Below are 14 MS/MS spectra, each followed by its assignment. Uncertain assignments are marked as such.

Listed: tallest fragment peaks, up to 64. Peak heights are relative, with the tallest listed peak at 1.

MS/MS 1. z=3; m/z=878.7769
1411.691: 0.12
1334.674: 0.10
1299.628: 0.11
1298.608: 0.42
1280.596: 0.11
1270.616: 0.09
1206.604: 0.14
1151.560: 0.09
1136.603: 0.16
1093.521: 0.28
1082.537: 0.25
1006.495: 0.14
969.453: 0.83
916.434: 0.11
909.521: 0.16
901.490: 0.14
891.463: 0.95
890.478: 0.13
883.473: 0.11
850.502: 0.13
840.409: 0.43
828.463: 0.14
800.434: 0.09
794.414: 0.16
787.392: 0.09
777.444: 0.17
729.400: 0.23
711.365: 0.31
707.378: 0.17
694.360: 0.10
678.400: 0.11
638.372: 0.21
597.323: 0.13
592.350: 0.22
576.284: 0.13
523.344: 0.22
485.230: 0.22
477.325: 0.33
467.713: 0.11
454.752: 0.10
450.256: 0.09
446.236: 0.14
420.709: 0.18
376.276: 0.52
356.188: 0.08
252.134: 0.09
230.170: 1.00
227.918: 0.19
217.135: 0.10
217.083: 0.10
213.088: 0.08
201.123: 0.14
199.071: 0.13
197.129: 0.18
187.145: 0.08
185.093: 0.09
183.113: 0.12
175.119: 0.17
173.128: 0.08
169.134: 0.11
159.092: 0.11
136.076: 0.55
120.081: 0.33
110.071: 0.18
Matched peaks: y1 +K[+229.1629] (376.276), y2 +T (477.325), y3 +D (592.350), y4 +D (707.378), y5 +S (794.414), y6 +P (891.463), y6(2+) (446.236), y7 +D (1006.495), b2 +[+229.1629]-GY (450.256), b3 +F (597.323), F immonium (120.081), Y immonium (136.076), whole tag (230.170)
Hits: {"[+229.1629]-GYFSEEMNRVLADPSDDTK[+229.1629] with an M+2 precursor": "98%"}

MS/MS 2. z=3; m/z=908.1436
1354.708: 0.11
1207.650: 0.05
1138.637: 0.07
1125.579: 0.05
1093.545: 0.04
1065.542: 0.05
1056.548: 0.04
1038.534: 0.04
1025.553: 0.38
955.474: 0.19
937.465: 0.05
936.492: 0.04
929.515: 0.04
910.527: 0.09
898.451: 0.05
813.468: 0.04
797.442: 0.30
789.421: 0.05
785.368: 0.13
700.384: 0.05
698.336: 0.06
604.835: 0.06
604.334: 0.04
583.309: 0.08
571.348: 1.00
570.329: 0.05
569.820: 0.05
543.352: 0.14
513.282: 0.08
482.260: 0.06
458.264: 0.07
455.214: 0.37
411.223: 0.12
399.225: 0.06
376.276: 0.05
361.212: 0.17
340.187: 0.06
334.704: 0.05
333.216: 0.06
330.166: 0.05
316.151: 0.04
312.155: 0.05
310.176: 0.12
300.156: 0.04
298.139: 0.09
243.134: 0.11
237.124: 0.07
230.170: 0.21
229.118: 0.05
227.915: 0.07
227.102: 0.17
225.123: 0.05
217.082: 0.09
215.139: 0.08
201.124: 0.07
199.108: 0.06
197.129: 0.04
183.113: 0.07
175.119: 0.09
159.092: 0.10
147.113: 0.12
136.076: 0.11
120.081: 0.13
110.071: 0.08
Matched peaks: -
Hits: no peptide assigned

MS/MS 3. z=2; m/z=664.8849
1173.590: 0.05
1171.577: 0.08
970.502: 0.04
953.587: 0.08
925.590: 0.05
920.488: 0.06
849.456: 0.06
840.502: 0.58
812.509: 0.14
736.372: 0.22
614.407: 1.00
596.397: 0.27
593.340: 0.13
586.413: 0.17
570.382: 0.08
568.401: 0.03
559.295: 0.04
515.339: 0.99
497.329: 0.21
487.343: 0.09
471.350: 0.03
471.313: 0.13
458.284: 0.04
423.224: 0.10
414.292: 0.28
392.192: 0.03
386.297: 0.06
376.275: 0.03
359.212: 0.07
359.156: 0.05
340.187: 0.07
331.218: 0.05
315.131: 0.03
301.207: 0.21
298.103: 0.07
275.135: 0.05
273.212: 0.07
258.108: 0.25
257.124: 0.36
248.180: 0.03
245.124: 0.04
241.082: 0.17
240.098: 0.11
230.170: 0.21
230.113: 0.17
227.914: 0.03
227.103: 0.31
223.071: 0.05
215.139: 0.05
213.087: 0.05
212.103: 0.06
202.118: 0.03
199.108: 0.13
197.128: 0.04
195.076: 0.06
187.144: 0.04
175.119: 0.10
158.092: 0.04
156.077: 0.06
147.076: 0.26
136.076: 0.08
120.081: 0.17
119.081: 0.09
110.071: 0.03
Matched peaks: y1 +Q (147.076), y2 +Q (275.135), b1 +[+229.1629]-A (301.207), b2 +L (414.292), b3 +T (515.339), b4 +V (614.407), b6 +PE (840.502), b7 +L (953.587), y2-H2O (257.124), y2-NH3 (258.108), y3-NH3 (359.156), b3-H2O (497.329), b4-H2O (596.397), a1 (273.212), a2 (386.297), a3 (487.343), a4 (586.413), a6 (812.509), a7 (925.590), int LT-CO (187.144), int VP (197.128), int PE-CO (199.108), int TQ-CO (202.118), int TQ-H2O (212.103), int LT (215.139), int PE (227.103), int TQ (230.113), int PEL (340.187), whole tag (230.170)
Hits: {"[+229.1629]-ALTVPELTQQ": "99%"}

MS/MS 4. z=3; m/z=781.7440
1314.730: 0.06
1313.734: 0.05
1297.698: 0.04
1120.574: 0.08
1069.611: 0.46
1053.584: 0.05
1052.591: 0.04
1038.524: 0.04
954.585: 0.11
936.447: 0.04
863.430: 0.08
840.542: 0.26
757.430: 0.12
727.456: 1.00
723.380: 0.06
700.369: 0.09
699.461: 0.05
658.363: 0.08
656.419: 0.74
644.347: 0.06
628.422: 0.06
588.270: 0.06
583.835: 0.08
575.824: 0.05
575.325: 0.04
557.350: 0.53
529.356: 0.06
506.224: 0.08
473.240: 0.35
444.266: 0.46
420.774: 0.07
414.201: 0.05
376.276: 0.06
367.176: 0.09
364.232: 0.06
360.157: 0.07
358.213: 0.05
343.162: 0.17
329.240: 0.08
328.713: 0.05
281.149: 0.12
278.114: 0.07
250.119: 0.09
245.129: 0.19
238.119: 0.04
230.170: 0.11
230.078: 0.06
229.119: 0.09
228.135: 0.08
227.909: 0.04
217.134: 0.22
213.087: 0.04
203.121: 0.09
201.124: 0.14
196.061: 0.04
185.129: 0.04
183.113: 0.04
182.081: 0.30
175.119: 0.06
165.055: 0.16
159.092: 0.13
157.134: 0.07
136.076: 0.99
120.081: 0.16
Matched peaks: y1 +Y (182.081), y2 +V (281.149), b1 +[+229.1629]-V (329.240), b2 +D (444.266), b3 +I (557.350), b4 +V (656.419), b5 +A (727.456), b6 +I (840.542), b7 +N (954.585), b8 +D (1069.611), b10 +PF (1313.734), b8-NH3 (1052.591), a3 (529.356), a4 (628.422), a5 (699.461), int AI-CO (157.134), int AI (185.129), int DI-CO (201.124), int DP (213.087), int PF-CO (217.134), int IN (228.135), int DI (229.119), int ND (230.078), int PF (245.129), int NY-CO (250.119), int NY (278.114), int IND (343.162), int PFI (358.213), int DPF (360.157), int AIND (414.201), int DPFI (473.240), int DLNY (506.224), int PFIDLN (700.369), F immonium (120.081), Y immonium (136.076), whole tag (230.170), b10+i (1314.730)
Hits: {"[+229.1629]-VDIVAINDPFIDLNYMVY": "99%"}

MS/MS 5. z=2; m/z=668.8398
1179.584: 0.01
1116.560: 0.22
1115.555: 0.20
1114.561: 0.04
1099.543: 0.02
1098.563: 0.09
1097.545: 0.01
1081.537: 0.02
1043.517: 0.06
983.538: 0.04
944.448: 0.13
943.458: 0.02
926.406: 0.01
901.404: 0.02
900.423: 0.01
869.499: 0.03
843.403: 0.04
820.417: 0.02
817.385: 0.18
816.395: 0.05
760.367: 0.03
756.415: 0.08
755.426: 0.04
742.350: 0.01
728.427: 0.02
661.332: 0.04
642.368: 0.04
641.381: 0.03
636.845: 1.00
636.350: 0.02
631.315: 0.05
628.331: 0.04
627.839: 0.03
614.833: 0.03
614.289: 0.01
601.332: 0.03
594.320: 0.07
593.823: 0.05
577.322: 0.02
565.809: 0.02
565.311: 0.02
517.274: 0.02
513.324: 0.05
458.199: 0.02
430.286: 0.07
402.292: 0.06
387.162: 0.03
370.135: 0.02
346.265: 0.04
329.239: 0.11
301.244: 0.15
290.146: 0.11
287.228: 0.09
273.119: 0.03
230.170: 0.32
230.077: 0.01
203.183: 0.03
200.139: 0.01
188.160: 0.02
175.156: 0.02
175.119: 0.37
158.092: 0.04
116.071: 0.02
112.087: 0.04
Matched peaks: y1 +R (175.119), y2 +D (290.146), y4 +LN (517.274), y5 +N (631.315), b1 +[+229.1629]-V (329.239), b2 +T (430.286), b3 +M[+15.9949] (577.322), y1-NH3 (158.092), y2-NH3 (273.119), y3-NH3 (387.162), y5-NH3 (614.289), y6-H2O (742.350), y8-CH4SO (944.448), b3-CH4SO (513.324), b4-CH4SO (642.368), b6-CH4SO (869.499), b7-CH4SO (983.538), b8-CH4SO (1098.563), a1 (301.244), a2 (402.292), prec-CH4SO(2+) (636.845), R-NH3 immonium (112.087), whole tag (230.170)
Hits: {"[+229.1629]-VTM[+15.9949]Q[+0.9840]NLNDR": "99%"}

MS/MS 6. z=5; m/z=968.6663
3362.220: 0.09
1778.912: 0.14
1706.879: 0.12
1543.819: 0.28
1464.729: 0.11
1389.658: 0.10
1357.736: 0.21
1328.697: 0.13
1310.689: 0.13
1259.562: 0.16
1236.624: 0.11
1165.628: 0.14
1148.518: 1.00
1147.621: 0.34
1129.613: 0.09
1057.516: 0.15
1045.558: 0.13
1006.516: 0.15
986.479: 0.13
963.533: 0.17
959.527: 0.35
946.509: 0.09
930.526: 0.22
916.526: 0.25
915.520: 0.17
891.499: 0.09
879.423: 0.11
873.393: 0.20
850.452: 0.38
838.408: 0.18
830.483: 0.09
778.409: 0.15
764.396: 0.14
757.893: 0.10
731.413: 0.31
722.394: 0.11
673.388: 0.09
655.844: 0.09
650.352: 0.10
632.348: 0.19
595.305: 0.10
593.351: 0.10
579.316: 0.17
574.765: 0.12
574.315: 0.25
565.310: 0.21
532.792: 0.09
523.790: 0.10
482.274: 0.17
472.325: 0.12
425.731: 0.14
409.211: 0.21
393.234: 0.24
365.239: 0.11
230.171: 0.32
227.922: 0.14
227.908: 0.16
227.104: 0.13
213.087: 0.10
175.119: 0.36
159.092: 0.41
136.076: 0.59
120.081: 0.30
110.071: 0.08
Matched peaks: y1 +R (175.119), y4 +IC[+57.0215]F (595.305), y6 +YD (873.393), y7 +L (986.479), y8 +A (1057.516), b4 (632.348), b5 +V (731.413), b6 +V (830.483), b7 +E (959.527), H immonium (110.071), F immonium (120.081), Y immonium (136.076), whole tag (230.171)
Hits: {"[+229.1629]-VSDTVVEPYNATLSIHQLVENTDETYC[+57.0215]IDNEALYDIC[+57.0215]FR with an M+3 precursor": "55%", "something else": "45%"}

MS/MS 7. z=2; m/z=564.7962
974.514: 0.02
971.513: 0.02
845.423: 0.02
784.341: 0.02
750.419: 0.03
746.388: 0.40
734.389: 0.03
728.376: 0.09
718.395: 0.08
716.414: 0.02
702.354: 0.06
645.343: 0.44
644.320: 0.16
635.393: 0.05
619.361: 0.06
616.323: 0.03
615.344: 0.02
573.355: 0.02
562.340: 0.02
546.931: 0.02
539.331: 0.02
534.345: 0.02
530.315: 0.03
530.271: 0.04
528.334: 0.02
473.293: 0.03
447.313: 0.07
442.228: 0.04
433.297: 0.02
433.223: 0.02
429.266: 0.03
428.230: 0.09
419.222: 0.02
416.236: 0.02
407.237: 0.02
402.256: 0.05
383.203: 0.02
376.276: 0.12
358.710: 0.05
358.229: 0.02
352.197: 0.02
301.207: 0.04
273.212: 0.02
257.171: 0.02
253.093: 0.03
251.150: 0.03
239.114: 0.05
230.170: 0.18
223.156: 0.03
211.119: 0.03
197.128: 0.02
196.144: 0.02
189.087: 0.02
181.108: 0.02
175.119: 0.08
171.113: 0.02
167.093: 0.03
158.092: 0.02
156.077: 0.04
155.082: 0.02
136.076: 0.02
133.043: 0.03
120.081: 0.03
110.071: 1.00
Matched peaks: y4 (383.203), b1 +[+229.1629]-A (301.207), b2 +T (402.256), b3 +A (473.293), b4 +G (530.315), b5 +D (645.343), b6 +T (746.388), b7(2+) +H (442.228), b6-H2O (728.376), b7-H2O(2+) (433.223), a1 (273.212), a6 (718.395), int LG (171.113), int TH-CO (211.119), int HL-CO (223.156), int TH (239.114), int HL (251.150), int THL (352.197), H immonium (110.071), whole tag (230.170)
Hits: {"[+229.1629]-ATAGDTHLGG": "99%"}

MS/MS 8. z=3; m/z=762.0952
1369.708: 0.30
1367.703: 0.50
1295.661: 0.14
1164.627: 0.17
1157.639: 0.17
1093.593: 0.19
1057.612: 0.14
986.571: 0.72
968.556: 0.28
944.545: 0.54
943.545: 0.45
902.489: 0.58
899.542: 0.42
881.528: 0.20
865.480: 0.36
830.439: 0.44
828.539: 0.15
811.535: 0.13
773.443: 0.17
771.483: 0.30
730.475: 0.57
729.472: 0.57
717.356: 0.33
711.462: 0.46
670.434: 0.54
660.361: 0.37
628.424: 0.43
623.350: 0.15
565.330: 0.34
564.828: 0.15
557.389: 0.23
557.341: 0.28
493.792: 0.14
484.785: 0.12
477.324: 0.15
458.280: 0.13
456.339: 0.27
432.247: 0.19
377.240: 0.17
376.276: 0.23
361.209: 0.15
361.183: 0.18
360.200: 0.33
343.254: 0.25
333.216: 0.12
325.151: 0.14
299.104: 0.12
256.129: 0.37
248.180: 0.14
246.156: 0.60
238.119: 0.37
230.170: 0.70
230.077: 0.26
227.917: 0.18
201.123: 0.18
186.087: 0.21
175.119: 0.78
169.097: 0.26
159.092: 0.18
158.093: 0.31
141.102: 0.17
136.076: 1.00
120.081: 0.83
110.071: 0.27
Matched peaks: y1 +R (175.119), y2 +A (246.156), y3 +N[+0.9840] (361.183), y6 +QID (717.356), y7 +L (830.439), b1 +[+229.1629]-I (343.254), b2 +L (456.339), b3 +T (557.389), b4 +A (628.424), b5 +T (729.472), b6 +V (828.539), b8 +DN (1057.612), y1-NH3 (158.093), b5-H2O (711.462), whole tag (230.170)
Hits: {"[+229.1629]-ILTATVDNANVLLQIDN[+0.9840]AR": "80%", "[+229.1629]-ILTATVDNANVLLQ[+0.9840]IDNAR": "5%"}
These differ only in where the modification sits.

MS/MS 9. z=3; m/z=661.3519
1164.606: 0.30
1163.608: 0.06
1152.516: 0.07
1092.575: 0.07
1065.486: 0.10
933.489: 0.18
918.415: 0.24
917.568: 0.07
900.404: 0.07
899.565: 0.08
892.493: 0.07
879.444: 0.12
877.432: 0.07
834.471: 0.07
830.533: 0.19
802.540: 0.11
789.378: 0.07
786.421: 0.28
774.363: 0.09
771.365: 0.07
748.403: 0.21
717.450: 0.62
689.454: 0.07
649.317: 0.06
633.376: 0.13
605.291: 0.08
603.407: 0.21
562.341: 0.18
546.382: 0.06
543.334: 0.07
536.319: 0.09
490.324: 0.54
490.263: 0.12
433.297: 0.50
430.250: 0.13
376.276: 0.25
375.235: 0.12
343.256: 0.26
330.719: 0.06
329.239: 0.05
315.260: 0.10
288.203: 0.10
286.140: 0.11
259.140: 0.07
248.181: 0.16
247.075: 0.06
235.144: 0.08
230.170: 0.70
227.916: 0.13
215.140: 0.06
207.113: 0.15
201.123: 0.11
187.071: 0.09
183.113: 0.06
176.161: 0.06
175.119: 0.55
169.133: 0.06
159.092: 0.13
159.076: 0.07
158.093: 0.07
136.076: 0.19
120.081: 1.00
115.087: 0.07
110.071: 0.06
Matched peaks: y1 +R (175.119), y2 +L (288.203), y3 +S (375.235), y4 +D (490.263), y5 +D (605.291), y7 +T[-18.0106]T (789.378), y8 +E (918.415), y9 +F (1065.486), y10 +S (1152.516), b1 +[+229.1629]-L (343.256), b2 +F (490.324), b3 +I (603.407), b5 +GG (717.450), b6 +L (830.533), b7 +S (917.568), y1-NH3 (158.093), y7-H2O (771.365), y8-H2O (900.404), a1 (315.260), a5 (689.454), a6 (802.540), int LS-H2O (183.113), int LS (201.123), F immonium (120.081), whole tag (230.170)
Hits: {"[+229.1629]-LFIGGLSFET[-18.0106]TDDSLR": "45%", "[+229.1629]-LFIGGLSFETT[-18.0106]DDSLR": "45%", "something else": "10%"}
These differ only in where the modification sits.

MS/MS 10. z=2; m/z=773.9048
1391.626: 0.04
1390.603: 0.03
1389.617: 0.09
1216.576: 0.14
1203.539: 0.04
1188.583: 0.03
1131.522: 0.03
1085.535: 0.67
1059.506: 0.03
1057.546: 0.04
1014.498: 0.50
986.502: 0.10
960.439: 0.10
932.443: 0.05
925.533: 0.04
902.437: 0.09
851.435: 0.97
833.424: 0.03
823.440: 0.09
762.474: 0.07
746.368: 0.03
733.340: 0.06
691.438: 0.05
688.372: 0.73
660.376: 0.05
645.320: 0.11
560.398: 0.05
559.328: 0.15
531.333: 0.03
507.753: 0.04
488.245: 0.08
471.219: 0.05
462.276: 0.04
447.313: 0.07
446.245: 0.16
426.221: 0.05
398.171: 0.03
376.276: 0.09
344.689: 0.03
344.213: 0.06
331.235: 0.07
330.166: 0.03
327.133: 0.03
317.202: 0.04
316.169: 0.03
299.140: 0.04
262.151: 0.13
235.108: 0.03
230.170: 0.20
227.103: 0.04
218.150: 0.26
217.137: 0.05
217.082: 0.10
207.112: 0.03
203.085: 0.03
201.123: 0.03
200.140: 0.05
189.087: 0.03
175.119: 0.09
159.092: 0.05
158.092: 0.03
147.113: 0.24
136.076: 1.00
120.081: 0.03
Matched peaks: y1 +K[+229.1629] (376.276), y2 +A (447.313), y3 +L (560.398), y4 +M (691.438), y5 +A (762.474), y6 +Y (925.533), b2 +SE (217.082), b3 +I (330.166), a2 (189.087), Y immonium (136.076), whole tag (230.170)
Hits: {"SEIEYYAMLAK[+229.1629]": "90%"}

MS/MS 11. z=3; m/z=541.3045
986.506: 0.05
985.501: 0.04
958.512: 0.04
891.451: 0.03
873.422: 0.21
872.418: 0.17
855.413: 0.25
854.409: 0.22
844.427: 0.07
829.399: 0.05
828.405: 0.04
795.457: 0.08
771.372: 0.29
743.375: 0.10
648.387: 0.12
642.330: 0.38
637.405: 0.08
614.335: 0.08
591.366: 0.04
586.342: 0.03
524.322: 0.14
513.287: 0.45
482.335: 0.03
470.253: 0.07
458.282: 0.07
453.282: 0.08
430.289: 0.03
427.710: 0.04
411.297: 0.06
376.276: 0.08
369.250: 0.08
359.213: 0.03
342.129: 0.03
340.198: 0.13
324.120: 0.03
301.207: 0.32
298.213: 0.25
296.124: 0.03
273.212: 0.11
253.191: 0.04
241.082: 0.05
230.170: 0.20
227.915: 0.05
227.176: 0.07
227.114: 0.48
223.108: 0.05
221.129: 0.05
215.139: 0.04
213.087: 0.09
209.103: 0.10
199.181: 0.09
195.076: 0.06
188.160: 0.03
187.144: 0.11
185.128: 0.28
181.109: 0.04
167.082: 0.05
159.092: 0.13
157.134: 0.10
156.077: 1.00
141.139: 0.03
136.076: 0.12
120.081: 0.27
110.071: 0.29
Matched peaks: y1 +H (156.077), y2 +A (227.114), y3 +L (340.198), y4 +L (453.282), y5 +A (524.322), y6 +I (637.405), b1 +[+229.1629]-A (301.207), b3 +PD (513.287), b4 +E (642.330), b5 +E (771.372), b6 +T (872.418), b7 +L (985.501), y2-H2O (209.103), b6-H2O (854.409), a1 (273.212), a4 (614.335), a5 (743.375), a6 (844.427), int IA-CO (157.134), int IA (185.128), int TL-CO (187.144), int LI-CO (199.181), int PD (213.087), int TL (215.139), int LI (227.176), int LIA (298.213), int PDE-H2O (324.120), int PDE (342.129), int ALLA (369.250), int LIAL (411.297), H immonium (110.071), whole tag (230.170), b6-H2O+i (855.413)
Hits: {"[+229.1629]-APDEETLIALLAH": "99%"}

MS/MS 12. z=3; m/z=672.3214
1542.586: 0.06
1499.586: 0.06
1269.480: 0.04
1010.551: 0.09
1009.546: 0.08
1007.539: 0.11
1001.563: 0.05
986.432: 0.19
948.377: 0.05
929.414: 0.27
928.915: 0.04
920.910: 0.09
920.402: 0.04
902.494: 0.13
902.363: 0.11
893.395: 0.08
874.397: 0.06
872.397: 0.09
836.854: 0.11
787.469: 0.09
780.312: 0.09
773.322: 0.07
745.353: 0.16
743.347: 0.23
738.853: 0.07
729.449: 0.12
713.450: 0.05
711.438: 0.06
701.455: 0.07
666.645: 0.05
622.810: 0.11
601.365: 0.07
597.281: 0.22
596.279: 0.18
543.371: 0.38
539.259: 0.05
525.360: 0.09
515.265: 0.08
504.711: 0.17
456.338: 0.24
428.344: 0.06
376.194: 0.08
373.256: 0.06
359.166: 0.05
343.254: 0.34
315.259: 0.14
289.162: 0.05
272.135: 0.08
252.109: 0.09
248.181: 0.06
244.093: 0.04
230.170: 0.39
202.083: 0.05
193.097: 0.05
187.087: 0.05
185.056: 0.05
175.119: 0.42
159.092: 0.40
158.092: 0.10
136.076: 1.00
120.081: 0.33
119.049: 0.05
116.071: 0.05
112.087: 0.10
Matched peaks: y1 +R (175.119), y2 +N (289.162), y3 +S (376.194), y4 +Y (539.259), y5 +G (596.279), y6 +F (743.347), y7 +E (872.397), y8 +N (986.432), y12(2+) (780.312), y13(2+) +I (836.854), b1 +[+229.1629]-L (343.254), b2 +I (456.338), b3 +S (543.371), b4 +W (729.449), y1-NH3 (158.092), y2-NH3 (272.135), y3-NH3 (359.166), y10-NH3 (1269.480), y12-NH3 (1542.586), b3-H2O (525.360), b4-H2O (711.438), a1 (315.259), a2 (428.344), a4 (701.455), prec-NH3(3+) (666.645), int SN (202.083), int NE (244.093), R-NH3 immonium (112.087), F immonium (120.081), Y immonium (136.076), W immonium (159.092), whole tag (230.170)
Hits: {"[+229.1629]-LISWYDNEFGYSNR with a sodium ion in place of a proton (+21.982 Da); the site is not settled": "90%"}

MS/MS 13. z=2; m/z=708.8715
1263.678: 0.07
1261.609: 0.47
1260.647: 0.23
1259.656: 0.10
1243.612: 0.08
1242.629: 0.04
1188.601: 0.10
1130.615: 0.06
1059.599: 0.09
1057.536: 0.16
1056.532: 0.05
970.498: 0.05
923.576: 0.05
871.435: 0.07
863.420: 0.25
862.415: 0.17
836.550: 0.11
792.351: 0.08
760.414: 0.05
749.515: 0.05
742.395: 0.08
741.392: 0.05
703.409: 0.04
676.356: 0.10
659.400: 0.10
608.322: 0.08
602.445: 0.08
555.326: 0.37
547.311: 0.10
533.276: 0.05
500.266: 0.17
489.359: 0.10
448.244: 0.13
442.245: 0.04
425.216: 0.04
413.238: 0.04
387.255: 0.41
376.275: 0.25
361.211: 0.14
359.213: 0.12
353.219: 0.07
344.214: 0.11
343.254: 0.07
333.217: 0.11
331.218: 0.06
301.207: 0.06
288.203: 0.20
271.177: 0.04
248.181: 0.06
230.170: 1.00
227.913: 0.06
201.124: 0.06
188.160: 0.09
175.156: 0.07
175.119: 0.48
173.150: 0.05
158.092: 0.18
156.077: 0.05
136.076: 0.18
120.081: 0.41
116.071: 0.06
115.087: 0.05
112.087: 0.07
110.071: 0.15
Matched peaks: y1 +R (175.119), y2 +L (288.203), y4 +N[-17.0265]G (442.245), y5 +I (555.326), y7 +AD (741.392), y10 +SVE (1056.532), b1 +[+229.1629]-M (361.211), b2 +S (448.244), b3 +V (547.311), b4 +E (676.356), b6 +AD (862.415), b10 (1242.629), y1-NH3 (158.092), y2-NH3 (271.177), y4-NH3 (425.216), a1 (333.217), R-NH3 immonium (112.087), whole tag (230.170)
Hits: {"[+229.1629]-MSVEADIN[-17.0265]GLR": "75%", "something else": "25%"}

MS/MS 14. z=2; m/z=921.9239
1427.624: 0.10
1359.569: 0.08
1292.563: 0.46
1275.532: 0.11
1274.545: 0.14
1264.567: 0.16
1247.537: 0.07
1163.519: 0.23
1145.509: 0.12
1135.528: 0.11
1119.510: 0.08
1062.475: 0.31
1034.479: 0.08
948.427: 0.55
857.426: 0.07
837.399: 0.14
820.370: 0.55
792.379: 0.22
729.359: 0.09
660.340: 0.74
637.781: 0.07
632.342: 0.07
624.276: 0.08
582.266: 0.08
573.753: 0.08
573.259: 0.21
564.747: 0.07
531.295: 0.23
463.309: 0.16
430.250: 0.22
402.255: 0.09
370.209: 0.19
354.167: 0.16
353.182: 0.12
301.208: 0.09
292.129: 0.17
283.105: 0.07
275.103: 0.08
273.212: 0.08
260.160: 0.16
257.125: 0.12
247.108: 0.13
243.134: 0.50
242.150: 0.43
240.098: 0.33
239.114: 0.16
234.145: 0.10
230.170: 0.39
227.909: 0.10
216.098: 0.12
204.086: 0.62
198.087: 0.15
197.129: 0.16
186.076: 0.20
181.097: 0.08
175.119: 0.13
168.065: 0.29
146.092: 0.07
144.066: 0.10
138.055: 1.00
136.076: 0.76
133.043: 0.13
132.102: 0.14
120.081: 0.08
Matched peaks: y1 +L (132.102), y2 +Q (260.160), b1 +[+229.1629]-A (301.208), b2 +E (430.250), b3 +T (531.295), b4 +E (660.340), b5 +C[+57.0215] (820.370), b6 +Q (948.427), b7 +N (1062.475), b8 +T (1163.519), b9 +E (1292.563), y2-H2O (242.150), y2-NH3 (243.134), y3-H2O (370.209), b8-H2O (1145.509), b9-H2O (1274.545), b9-NH3 (1275.532), a1 (273.212), a2 (402.255), a4 (632.342), a5 (792.379), a7 (1034.479), a8 (1135.528), a9 (1264.567), int NT-H2O (198.087), int NT (216.098), int QQ (257.125), int YQ (292.129), C(cam) immonium (133.043), Y immonium (136.076), whole tag (230.170)
Hits: {"[+229.1629]-AETEC[+57.0215]QNTEYQQL": "99%"}

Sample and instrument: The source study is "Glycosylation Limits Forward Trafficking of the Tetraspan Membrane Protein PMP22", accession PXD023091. Taxonomy: Homo sapiens. Sample conditions: strain: HEK293; material: cell lysate; treatment: anti-myc co-immunoprecipitation (PMP22 bait); extract: anti-myc immunoprecipitate; method: TMT 6-plex, MudPIT LC-MS/MS. Proteins were proteolysed with trypsin. These are HCD spectra.